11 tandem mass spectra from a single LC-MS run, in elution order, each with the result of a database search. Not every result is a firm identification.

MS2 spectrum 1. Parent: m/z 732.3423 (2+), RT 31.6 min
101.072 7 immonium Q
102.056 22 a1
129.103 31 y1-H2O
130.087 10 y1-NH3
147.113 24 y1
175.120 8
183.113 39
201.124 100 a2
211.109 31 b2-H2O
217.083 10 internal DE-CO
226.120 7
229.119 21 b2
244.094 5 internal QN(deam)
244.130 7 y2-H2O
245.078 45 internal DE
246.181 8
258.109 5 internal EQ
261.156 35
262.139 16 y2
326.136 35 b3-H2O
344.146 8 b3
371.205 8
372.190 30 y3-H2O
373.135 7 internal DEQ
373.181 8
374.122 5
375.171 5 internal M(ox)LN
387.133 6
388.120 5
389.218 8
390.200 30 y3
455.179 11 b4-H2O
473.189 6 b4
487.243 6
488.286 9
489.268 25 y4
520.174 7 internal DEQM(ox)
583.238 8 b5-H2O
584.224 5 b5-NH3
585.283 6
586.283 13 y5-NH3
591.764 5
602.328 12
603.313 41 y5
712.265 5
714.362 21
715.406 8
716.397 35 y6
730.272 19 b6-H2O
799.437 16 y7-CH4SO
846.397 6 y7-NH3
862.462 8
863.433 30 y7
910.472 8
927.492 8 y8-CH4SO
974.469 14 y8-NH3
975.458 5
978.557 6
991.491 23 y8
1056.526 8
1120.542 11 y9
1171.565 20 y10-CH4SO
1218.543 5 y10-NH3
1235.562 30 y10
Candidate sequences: {"EVDEQM(ox)LNVQN(deam)K": "55%", "EVDEQM(ox)LN(deam)VQNK": "30%", "EVDEQM(ox)LNVQ(deam)NK": "15%"}

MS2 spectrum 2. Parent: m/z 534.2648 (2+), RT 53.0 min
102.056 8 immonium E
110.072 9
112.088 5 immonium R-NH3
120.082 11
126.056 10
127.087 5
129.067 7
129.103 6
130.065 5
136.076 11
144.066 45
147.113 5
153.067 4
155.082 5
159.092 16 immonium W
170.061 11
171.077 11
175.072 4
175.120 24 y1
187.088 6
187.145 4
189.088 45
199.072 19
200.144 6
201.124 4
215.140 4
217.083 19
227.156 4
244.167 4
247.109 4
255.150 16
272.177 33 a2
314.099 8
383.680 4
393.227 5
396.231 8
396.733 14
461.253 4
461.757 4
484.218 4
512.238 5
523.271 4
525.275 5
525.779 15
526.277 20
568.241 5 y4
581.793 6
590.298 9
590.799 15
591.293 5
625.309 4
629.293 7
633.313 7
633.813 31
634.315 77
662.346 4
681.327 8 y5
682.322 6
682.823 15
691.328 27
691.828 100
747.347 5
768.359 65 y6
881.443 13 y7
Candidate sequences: {"WISIM(diox)TER": "90%"}

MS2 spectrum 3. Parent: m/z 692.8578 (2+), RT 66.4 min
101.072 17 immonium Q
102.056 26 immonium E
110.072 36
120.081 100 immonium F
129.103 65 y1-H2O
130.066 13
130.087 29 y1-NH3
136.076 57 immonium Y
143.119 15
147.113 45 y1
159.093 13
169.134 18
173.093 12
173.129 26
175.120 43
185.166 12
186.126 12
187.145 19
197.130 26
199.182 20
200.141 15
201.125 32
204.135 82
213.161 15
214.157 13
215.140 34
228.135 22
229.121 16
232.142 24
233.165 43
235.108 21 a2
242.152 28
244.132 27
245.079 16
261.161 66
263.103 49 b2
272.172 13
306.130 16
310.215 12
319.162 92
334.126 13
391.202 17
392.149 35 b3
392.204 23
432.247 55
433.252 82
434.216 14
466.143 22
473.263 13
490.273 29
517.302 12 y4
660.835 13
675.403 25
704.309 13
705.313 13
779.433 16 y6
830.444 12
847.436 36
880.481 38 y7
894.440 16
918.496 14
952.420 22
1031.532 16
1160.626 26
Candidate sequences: {"FDEITYVELQK": "99%"}

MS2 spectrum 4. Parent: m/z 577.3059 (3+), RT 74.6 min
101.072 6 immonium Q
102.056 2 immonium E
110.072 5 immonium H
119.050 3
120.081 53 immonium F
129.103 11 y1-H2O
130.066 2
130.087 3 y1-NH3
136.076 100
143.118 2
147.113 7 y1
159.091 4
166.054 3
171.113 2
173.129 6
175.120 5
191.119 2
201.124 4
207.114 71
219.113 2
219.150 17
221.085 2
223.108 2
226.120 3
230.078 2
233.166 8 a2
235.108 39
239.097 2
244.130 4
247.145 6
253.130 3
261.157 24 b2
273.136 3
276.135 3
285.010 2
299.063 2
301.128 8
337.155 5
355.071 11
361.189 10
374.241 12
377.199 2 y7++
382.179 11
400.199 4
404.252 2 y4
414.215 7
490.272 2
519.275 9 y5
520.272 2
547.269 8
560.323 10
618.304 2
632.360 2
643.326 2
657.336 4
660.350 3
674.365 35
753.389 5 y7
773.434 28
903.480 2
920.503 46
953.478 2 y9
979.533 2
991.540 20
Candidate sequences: {"LFQFLQAEPHN(deam)SLGK": "55%"}

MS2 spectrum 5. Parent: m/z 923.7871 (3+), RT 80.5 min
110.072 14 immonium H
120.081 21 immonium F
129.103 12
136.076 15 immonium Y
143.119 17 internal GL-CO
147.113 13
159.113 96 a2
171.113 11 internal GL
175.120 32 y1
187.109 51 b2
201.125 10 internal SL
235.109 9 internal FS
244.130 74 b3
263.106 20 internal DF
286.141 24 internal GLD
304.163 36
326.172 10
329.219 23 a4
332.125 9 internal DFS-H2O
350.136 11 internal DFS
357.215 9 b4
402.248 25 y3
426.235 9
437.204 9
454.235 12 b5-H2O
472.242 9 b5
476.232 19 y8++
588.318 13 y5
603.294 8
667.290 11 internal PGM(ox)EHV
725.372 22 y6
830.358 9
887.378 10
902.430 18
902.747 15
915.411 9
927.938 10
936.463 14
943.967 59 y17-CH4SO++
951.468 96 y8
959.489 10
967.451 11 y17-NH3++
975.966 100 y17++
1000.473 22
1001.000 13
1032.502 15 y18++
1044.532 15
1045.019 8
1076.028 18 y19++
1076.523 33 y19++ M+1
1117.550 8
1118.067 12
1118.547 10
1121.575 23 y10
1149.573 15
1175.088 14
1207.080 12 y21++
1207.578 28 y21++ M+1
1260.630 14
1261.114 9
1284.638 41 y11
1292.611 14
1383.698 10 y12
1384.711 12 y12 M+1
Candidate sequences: {"SVGLDFSLPGM(ox)EHVYGIPEHADNLR": "85%", "SVGLDFSLP(ox)GMEHVYGIPEHADNLR": "10%"}

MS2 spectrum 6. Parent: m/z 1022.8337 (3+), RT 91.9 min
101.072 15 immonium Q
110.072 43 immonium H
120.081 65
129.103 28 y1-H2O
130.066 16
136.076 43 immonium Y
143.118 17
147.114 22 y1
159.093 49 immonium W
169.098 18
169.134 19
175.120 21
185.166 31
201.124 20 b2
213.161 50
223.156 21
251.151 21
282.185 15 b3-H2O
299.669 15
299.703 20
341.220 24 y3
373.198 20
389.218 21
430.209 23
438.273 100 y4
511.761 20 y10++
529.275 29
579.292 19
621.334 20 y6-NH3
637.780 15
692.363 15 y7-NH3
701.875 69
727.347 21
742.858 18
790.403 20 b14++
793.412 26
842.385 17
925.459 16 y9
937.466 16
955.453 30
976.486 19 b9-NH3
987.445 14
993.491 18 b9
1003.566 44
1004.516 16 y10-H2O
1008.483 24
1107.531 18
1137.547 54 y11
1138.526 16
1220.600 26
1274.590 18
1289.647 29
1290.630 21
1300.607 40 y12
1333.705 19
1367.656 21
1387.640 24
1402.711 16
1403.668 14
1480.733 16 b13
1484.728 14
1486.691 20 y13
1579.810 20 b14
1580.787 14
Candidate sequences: {"ISVDEALQHPYINVWYDPSEAEAPPPK at M+1": "70%", "ISVDEALQHPYIN(deam)VWYDPSEAEAPPPK": "15%"}

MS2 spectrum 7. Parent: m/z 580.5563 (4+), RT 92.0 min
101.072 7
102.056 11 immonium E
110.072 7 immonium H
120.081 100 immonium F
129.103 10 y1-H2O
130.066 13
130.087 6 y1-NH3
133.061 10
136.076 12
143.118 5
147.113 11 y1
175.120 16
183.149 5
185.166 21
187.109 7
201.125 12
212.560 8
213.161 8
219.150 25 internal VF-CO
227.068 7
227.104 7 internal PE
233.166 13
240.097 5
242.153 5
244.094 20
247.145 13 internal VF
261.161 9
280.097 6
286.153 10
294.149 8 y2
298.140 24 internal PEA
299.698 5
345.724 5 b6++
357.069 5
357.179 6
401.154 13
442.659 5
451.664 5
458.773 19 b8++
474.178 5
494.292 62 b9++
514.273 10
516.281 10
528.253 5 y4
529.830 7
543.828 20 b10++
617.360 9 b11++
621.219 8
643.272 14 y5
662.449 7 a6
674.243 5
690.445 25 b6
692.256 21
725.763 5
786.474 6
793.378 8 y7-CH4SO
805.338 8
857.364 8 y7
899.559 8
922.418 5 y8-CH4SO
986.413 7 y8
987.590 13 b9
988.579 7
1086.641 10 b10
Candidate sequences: {"RLHLGIPEAVFVEDVDSFM(ox)K at M+1": "99%"}

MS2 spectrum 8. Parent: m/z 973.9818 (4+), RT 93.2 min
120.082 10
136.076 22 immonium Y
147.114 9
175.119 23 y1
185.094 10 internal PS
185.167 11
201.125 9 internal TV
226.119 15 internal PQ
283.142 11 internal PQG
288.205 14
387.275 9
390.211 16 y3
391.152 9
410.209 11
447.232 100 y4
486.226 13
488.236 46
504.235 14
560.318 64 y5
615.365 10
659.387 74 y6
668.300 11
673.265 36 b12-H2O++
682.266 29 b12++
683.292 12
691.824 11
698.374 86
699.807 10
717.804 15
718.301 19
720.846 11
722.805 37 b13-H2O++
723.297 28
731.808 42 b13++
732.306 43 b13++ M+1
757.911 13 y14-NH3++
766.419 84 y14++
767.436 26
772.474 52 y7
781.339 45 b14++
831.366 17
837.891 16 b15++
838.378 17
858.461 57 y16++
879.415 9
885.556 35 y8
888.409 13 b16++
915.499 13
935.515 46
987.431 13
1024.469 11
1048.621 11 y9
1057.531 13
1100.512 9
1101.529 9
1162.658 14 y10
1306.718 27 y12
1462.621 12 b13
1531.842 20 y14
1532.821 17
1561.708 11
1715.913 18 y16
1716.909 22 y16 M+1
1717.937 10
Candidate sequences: {"VMDM(diox)LHSM(ox)GPDTVVITSSDLPSPQGSNYLIVLGSQR": "15%", "VM(diox)DMLHSM(ox)GPDTVVITSSDLPSPQGSNYLIVLGSQR": "10%", "VM(diox)DM(ox)LHSMGPDTVVITSSDLPSPQGSNYLIVLGSQR": "5%"}

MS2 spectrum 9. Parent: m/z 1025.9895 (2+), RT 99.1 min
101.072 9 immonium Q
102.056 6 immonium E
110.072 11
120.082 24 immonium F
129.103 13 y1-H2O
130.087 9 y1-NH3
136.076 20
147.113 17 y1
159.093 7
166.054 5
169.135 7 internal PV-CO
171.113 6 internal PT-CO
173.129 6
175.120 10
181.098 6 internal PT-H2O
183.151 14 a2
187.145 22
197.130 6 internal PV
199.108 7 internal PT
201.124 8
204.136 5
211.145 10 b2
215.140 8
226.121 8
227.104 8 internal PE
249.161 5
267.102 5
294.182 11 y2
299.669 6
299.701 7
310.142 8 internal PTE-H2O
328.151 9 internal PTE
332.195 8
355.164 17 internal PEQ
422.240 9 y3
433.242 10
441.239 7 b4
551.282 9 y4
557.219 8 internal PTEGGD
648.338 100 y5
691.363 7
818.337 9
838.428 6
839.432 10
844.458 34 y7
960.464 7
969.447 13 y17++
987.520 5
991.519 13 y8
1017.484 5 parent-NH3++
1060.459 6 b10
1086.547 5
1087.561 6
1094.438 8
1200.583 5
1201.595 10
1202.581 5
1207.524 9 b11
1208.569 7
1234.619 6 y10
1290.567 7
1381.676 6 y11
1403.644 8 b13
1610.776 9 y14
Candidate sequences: {"IPTEGGDFNEFPVPEQFK": "99%"}

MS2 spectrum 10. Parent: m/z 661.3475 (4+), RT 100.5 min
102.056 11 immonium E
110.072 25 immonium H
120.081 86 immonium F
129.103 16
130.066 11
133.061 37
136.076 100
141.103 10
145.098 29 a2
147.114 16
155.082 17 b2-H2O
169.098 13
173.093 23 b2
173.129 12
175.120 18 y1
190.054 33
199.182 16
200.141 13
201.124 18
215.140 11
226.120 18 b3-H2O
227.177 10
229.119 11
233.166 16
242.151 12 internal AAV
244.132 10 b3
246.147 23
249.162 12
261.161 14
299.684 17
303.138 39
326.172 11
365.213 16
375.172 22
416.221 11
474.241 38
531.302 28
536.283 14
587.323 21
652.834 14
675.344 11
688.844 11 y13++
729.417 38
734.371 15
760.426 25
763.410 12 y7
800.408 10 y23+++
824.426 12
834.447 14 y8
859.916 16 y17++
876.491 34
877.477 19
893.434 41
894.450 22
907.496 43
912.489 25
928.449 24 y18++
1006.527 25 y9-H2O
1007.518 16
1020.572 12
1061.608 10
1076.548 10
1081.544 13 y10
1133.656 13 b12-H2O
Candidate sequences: {"ATAAVIFLHGLGDTGHGW(kyn)AEAFAGIR": "40%"}

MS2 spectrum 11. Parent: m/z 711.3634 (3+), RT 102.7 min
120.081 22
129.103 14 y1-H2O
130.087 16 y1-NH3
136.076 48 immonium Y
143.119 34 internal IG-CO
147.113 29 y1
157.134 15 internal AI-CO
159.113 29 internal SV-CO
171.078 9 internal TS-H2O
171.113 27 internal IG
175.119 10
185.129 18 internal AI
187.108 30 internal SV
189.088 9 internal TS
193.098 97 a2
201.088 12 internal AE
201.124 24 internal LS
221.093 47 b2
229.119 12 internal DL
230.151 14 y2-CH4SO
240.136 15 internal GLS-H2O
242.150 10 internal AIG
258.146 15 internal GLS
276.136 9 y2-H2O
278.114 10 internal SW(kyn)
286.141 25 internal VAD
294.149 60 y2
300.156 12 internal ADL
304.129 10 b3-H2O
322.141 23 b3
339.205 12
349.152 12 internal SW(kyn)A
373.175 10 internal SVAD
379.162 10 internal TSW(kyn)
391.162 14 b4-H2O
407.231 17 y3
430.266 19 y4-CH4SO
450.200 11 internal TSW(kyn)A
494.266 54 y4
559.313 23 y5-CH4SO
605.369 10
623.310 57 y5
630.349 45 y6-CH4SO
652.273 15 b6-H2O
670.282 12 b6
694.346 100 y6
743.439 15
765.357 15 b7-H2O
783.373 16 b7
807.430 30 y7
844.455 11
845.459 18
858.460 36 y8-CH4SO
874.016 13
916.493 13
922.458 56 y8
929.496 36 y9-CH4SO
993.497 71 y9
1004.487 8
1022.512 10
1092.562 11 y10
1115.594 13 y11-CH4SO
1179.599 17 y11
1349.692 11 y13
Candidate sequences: {"GYTSW(kyn)AIGLSVADLAESIM(ox)K": "90%"}

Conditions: The material is from Homo sapiens. The study asks how knockdown of the polyadenylation factor CPSF6 alters temperature compensation of the circadian clock in human U-2 OS cells. Control (non-silencing shRNA) and CPSF6 knockdown cells were grown at 32, 37 and 39 °C in four replicates each. Proteomes were compared alongside 3′-end RNA-seq. Sample conditions: strain: U-2 OS; material: cells. The enzyme used for digestion was trypsin. Run on Q Exactive HF, fragmented with HCD.